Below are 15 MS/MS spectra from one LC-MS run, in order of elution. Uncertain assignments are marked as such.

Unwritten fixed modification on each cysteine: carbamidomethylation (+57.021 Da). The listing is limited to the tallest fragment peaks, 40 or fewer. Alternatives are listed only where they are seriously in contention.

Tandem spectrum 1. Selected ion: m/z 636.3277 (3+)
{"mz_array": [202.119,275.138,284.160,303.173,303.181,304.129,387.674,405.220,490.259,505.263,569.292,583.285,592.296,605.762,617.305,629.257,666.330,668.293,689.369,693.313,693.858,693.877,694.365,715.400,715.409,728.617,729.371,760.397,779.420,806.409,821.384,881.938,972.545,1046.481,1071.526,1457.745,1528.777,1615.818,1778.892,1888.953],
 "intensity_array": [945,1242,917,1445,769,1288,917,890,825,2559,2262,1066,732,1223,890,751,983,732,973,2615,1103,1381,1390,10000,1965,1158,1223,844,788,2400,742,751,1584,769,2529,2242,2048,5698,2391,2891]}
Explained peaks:
505.263	y5
715.400	y7 +PI
972.545	y9 +EK
693.858	y13 2+
1457.745	y14 +A
729.371	y14 2+
1528.777	y15 +A
1615.818	y16 +S
1778.892	y17 +Y
693.313	b7
806.409	b8 +I
275.138	b2-NH3
1046.481	b10-H2O
569.292	internal PISAEA
694.365	y13 2+ isotope
Interpretation: KYSAAN[Deamidated]GIEEKPISAEAK 90%

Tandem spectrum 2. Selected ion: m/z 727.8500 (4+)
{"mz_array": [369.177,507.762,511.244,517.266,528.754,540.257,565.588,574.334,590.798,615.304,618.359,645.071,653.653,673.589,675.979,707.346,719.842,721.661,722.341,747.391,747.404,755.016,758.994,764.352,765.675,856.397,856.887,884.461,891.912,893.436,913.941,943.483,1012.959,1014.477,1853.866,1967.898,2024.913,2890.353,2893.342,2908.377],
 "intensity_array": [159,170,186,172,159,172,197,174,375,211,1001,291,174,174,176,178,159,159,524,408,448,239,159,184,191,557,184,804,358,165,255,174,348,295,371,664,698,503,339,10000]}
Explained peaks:
618.359	y6
747.404	y7 +E
884.461	y8 +H
856.397	b16 2+
891.912	b17 2+ +A
1853.866	b18 +A
1967.898	b19 +N
2024.913	b20 +G
1012.959	b20 2+
764.352	b22 3+ +HE
590.798	y12-NH3 2+
2908.377	parent
369.177	internal PEAA
Interpretation: SMN[Deamidated]NVGRPTRPEAANDAANGHETLTGAR 20%; alternatively SMNN[Deamidated]VGRPTRPEAANDAANGHETLTGAR 15%

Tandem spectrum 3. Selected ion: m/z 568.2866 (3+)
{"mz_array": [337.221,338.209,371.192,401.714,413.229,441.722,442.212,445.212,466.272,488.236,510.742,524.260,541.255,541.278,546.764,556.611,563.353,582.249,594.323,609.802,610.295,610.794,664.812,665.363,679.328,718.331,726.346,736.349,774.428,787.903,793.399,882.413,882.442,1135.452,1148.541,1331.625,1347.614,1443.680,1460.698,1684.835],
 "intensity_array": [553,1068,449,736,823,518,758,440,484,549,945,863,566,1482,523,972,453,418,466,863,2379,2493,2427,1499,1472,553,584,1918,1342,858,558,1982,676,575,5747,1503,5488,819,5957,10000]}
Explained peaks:
413.229	y3 +THR
679.328	y5 +HQ[Deamidated]
736.349	y6 +G
442.212	y7 2+ +F
510.742	y8 2+ +H
1148.541	y10 +GA
610.295	y11 2+ +A
787.903	y14 2+ +LLE
524.260	y4-H2O
718.331	y6-H2O
1443.680	y13-H2O
337.221	b3-H2O
338.209	b3-NH3
466.272	b4-H2O
594.323	b6-H2O
665.363	b7-H2O
401.714	b8-H2O 2+
371.192	internal LEAG
610.794	y11 2+ isotope
Interpretation: QLLEAGAHFGHQ[Deamidated]THR 75%

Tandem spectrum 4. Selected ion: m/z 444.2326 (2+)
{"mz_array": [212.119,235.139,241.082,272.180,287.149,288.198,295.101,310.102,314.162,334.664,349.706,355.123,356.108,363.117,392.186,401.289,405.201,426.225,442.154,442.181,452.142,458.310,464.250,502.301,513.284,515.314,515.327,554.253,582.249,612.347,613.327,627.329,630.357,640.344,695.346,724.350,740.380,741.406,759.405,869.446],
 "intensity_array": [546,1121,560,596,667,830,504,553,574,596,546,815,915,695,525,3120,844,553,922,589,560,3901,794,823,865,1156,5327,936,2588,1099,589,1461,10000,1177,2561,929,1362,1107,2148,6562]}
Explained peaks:
288.198	y2 +IR
401.289	y3 +L
458.310	y4 +G
515.327	y5 +G
630.357	y6 +D
759.405	y7 +E
612.347	y6-H2O
613.327	y6-NH3
241.082	b2-NH3
355.123	b3-H2O
356.108	b3-NH3
582.249	b6-H2O
695.346	b7-H2O
Interpretation: QEDGGLIR 99%

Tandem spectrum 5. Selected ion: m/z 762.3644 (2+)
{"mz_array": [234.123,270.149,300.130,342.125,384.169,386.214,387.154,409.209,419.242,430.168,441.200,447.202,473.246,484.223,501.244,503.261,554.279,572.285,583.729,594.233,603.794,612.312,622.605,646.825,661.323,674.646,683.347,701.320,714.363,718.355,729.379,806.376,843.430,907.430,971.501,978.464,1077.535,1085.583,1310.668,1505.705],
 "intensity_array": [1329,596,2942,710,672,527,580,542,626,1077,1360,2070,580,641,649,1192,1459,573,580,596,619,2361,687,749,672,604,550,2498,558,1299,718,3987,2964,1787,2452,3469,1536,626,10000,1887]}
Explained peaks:
806.376	y8
907.430	y9 +T
978.464	y10 +A
1077.535	y11 +V
300.130	b3 +ANN
447.202	b4 +F
718.355	b7 +VAT
603.794	y12-H2O 2+
661.323	y13-NH3 2+
430.168	b4-NH3
701.320	b7-NH3
Interpretation: ANNFVATPAGN[Deamidated]GAYR 40%

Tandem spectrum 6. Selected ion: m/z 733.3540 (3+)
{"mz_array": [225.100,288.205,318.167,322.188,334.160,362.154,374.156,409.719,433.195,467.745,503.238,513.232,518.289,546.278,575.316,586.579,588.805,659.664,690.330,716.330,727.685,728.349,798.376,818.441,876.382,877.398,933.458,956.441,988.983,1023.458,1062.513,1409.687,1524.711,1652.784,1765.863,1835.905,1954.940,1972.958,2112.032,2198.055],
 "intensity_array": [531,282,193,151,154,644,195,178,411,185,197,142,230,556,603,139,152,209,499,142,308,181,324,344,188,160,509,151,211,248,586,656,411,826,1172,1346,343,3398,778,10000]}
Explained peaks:
288.205	y2 +LR
575.316	y5 +TGE
690.330	y6 +D
818.441	y7 +K
409.719	y7 2+
933.458	y8 +D
1062.513	y9 +E
1409.687	y12 +SFI
1524.711	y13 +N[Deamidated]
798.376	y14 2+ +A
1652.784	y15 +G
1765.863	y16 +L
225.100	b2 +SH
362.154	b3 +H
433.195	b4 +A
546.278	b5 +L
876.382	b9
1023.458	b10 +F
503.238	b10-H2O 2+
334.160	a3
727.685	parent-NH3 3+
2198.055	parent
322.188	internal HAL
Interpretation: SHHALGAN[Deamidated]SFIEDKDTGELR 98%

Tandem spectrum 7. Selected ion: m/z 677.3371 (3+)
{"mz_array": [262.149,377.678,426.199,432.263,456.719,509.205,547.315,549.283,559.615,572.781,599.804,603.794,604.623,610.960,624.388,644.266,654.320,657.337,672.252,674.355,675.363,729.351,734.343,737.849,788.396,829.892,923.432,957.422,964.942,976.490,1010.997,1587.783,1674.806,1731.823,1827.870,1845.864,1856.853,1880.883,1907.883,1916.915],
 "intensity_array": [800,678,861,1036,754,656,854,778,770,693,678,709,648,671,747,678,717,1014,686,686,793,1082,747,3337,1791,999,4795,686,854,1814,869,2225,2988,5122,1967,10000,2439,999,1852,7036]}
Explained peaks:
262.149	y2 +SR
432.263	y4 +VA
674.355	y6 +QN
788.396	y7 +N
976.490	y9 +ST
737.849	y13 2+
1587.783	y14 +I
1674.806	y15 +S
1731.823	y16 +G
1845.864	y17 +N
923.432	y17 2+
1916.915	y18 +A
657.337	y6-NH3
1827.870	y17-H2O
426.199	b5-NH3
Interpretation: LANGSIDYVVSTNQNVASR plus a sodium ion in place of a proton (+21.982 Da), site not determined 90%

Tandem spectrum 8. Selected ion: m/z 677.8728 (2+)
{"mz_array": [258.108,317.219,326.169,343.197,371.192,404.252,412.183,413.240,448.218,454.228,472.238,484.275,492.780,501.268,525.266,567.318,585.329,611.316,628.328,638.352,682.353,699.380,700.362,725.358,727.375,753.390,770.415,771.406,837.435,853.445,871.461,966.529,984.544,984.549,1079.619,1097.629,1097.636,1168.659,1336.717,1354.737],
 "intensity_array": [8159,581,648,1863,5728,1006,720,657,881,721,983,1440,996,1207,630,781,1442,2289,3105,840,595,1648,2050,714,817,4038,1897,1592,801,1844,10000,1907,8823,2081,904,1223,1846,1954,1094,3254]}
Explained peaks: no ion series assigned
Interpretation: no reliable match

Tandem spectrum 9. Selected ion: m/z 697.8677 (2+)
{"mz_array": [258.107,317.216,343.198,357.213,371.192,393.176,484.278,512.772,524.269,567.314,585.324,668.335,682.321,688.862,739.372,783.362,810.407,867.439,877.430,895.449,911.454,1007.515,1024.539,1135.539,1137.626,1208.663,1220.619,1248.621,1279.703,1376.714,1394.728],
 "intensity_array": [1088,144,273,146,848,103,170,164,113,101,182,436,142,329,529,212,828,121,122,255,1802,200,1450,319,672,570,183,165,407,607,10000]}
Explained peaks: no ion series assigned
Interpretation: none found

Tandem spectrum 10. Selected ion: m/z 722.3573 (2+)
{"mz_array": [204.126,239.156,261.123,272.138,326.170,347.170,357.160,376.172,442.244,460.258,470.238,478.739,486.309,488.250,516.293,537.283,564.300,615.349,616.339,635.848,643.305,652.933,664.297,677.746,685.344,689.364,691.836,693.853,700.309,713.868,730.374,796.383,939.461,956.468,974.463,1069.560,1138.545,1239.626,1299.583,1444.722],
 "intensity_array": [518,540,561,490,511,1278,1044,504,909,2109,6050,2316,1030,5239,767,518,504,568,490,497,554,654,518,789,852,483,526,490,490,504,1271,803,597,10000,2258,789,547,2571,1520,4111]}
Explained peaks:
486.309	y4
615.349	y5 +E
730.374	y6 +D
956.468	y8 +PE
478.739	y8 2+
1069.560	y9 +L
1239.626	y11 +T[Dehydrated]S
693.853	y12 2+ +F
488.250	b5
685.344	y12-NH3 2+
357.160	b4-H2O
470.238	b5-H2O
460.258	a5
Interpretation: GFT[Dehydrated]SLPEDEPTLR 60%; alternatively GFTS[Dehydrated]LPEDEPTLR 30%

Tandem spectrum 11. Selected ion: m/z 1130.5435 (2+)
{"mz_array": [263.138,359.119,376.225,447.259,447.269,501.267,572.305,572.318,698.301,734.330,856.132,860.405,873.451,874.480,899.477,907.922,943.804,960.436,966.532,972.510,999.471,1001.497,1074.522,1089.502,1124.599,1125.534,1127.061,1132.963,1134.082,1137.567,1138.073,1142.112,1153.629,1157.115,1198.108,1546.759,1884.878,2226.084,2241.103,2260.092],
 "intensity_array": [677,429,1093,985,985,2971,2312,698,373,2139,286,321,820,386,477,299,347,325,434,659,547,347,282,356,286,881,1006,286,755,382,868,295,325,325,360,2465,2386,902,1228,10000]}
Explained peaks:
501.267	y5
572.305	y6 +A
873.451	y9 +VAM
972.510	y10 +V
1884.878	y20
999.471	y21 2+ +L
263.138	b2 +VY
376.225	b3 +L
447.259	b4 +A
734.330	b7 +N[Deamidated]GD
960.436	b9 +PE
2260.092	parent
359.119	internal AN[Deamidated]GD
Interpretation: VYLAN[Deamidated]GDPEGAAEVVAMAPADAK 85%

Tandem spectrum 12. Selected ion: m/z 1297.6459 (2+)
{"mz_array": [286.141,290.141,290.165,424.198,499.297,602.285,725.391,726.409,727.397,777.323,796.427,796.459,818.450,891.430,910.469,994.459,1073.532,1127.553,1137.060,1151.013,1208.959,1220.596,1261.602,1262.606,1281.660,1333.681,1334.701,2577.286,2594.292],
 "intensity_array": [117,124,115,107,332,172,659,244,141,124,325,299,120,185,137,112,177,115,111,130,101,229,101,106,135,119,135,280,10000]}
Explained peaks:
499.297	y4
725.391	y6 +PE
796.427	y7 +A
910.469	y8 +N
1073.532	y9 +Y
1220.596	y10 +F
1333.681	y11 +L
777.323	b8
1137.060	y21-H2O 2+
286.141	b3-H2O
Interpretation: TTTQ[Deamidated]SAGEITGNVLFYNAPEPLNR 75%; alternatively TTTQSAGEITGNVLFYNAPEPLNR picked at isotope +1 5%

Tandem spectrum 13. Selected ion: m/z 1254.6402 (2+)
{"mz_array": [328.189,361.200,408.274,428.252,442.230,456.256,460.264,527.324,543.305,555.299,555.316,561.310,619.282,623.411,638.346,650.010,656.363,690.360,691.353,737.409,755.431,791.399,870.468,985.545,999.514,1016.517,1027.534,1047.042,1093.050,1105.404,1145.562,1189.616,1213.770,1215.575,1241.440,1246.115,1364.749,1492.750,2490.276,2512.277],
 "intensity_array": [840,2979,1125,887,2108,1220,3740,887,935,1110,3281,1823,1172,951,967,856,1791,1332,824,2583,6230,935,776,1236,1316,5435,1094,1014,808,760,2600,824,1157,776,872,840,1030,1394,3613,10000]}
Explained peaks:
361.200	y2 +WR
460.264	y3 +V
561.310	y4 +T
690.360	y5 +E
791.399	y6 +T
1016.517	y8 +PQ
1145.562	y9 +E
328.189	b3 +VLD
555.316	b6 +GAV
656.363	b7 +T
755.431	b8 +V
1492.750	b16
543.305	y4-H2O
638.346	b7-H2O
737.409	b8-H2O
1189.616	b13-H2O
527.324	a6
1246.115	parent-NH3 2+
Interpretation: VLDGAVTVLD[Dehydrated]GNAGVEPQTETVWR 35%

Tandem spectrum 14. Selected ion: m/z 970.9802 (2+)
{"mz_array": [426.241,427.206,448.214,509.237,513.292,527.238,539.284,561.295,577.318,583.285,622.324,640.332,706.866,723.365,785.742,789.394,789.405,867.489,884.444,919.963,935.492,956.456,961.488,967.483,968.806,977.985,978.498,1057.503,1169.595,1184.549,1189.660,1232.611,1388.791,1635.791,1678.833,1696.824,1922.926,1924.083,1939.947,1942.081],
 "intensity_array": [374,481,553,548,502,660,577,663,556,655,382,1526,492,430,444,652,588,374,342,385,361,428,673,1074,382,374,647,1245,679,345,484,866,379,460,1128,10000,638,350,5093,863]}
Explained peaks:
448.214	y4
561.295	y5 +L
956.456	y8 +MTY
1057.503	y9 +T
1696.824	y16
884.444	b9
1678.833	y16-H2O
967.483	b10-H2O
Interpretation: LMPN[Deamidated]GGSLITMTYLGSER 35%; alternatively IMPN[Deamidated]GGSLITMTYLGSER 35%

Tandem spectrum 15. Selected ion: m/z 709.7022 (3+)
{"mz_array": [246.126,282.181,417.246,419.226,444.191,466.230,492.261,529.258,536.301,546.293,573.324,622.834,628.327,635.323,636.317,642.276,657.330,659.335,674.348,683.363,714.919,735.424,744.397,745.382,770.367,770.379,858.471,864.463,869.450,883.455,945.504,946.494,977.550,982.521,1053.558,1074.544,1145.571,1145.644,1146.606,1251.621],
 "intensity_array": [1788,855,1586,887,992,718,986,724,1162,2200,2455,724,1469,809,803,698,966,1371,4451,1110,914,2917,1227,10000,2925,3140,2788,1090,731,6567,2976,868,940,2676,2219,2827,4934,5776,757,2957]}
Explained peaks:
417.246	y3 +LER
546.293	y4 +Q[Deamidated]
674.348	y5 +Q
745.382	y6 +A
858.471	y7 +I
945.504	y8 +S
1074.544	y9 +E
1145.571	y10 +A
622.834	y11 2+ +V
770.367	b7
883.455	b8 +L
982.521	b9 +V
1053.558	b10 +A
635.323	b12 2+ +ES
529.258	y4-NH3
657.330	y5-NH3
1251.621	b12-H2O
642.276	internal PETDAQ
Interpretation: KPETDAQLVAESIAQQ[Deamidated]LER 90%

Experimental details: The analysed material came from Caulobacter vibrioides NA1000. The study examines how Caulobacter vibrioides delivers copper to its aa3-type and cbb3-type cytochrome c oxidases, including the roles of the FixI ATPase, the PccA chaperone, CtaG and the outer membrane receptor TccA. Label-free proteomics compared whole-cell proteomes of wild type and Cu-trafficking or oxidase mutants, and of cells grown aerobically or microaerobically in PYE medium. Conditions of this sample: strain: NA1000; material: whole cells. Proteins were proteolysed with trypsin. The experiment used timsTOF Pro as its mass spectrometer.